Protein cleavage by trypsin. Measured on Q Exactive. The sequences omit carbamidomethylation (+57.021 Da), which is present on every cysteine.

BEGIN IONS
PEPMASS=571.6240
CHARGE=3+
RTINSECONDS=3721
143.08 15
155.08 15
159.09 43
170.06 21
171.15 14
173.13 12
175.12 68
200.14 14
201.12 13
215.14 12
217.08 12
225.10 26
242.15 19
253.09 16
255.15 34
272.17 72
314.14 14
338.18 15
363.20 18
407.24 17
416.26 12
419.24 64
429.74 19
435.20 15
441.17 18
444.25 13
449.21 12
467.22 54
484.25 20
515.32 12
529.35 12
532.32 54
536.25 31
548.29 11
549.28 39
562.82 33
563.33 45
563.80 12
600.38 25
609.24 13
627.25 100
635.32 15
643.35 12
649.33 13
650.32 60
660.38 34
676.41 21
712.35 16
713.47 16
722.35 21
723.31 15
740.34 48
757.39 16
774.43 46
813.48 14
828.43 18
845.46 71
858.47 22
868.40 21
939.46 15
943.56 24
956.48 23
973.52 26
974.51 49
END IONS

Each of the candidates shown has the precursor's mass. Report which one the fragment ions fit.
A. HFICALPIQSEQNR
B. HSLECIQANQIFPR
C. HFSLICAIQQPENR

The answer is B. Matched b and y ions by option: 1 for A, 14 for B and 1 for C.

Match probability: 99%
Marked peaks:
173.13 → SL-CO internal
175.12 → y1
201.12 → SL internal
225.10 → b2
242.15 → IQ internal
255.15 → y2-NH3
272.17 → y2
338.18 → b3
419.24 → y3
449.21 → b4-H2O
467.22 → b4
532.32 → y4
609.24 → b5-H2O
627.25 → b5
643.35 → y5-NH3
660.38 → y5
712.35 → b12-H2O 2+
740.34 → b6
757.39 → y6-NH3
774.43 → y6
828.43 → y7-NH3
845.46 → y7
868.40 → b7
973.52 → y8
Likely also present: QATELALLQR (2+, m/z 571.83): y3 416.26, y4 529.35, y5 600.38, y6 713.47, y8 943.56